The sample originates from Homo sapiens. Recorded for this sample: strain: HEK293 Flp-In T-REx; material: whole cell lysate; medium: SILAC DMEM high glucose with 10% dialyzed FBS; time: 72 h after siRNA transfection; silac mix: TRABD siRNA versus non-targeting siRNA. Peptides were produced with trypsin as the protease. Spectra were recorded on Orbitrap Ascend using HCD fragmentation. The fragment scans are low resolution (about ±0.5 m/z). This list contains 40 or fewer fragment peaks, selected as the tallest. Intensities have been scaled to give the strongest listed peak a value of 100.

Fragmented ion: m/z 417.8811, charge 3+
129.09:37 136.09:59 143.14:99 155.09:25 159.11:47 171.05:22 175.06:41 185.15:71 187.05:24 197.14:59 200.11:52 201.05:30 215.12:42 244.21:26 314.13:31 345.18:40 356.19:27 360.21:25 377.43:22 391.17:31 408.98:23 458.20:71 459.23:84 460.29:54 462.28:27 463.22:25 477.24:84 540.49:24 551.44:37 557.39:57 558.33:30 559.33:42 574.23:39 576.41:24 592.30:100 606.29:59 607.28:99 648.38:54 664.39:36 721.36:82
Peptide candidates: none found
Measured neutral mass: 1250.621 Da